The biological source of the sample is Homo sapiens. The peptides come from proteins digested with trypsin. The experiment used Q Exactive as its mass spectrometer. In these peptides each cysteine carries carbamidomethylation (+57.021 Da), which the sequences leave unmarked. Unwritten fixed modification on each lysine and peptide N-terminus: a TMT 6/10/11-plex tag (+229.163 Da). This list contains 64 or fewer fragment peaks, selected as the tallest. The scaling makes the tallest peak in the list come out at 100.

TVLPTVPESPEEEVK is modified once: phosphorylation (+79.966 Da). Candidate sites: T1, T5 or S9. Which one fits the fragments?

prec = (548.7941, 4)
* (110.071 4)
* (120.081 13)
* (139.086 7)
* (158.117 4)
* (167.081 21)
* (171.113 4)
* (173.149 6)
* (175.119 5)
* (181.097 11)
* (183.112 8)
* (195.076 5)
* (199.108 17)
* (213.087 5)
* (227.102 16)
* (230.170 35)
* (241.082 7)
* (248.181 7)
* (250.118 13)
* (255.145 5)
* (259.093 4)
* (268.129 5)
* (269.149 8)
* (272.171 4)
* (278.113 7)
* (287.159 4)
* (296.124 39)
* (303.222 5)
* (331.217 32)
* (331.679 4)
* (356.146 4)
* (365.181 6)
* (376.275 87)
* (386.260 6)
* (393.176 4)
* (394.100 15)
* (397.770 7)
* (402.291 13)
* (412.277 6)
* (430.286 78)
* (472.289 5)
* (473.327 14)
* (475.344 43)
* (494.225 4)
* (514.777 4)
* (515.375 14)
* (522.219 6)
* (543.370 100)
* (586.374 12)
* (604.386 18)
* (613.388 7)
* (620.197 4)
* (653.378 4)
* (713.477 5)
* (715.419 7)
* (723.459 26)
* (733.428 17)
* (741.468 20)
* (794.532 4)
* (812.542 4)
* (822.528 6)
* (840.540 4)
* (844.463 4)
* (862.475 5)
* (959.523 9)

The modified residue is S9: TVLPTVPES[Phospho]PEEEVK. Ion(s) b5 at 741.468 and b6 at 840.540: match for S9, no match for T5. A modification at S9 accounts for b1 at 331.217, b2 at 430.286 and b3 at 543.370, whereas one at T1 does not.

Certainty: very strong, 99%
Fragment annotation: PT-CO internal (171.113), PT-H2O internal (181.097), PT internal (199.108), PE internal (227.102), whole tag (230.170), EE-H2O internal (241.082), EE internal (259.093), a1 (303.222), b1 (331.217), PEE internal (356.146), y1 (376.275), PES[Phospho] internal (394.100), a2 (402.291), b2-H2O (412.277), b2 (430.286), y2 (475.344), y7-H3PO4++ (514.777), a3 (515.375), b3 (543.370), y3-H2O (586.374), y3 (604.386), PES[Phospho]PE internal (620.197), a5 (713.477), y4-H2O (715.419), b5-H2O (723.459), y4 (733.428), b5 (741.468), a6 (812.542), b6-H2O (822.528), b6 (840.540), y5-H2O (844.463), y5 (862.475), y6 (959.523)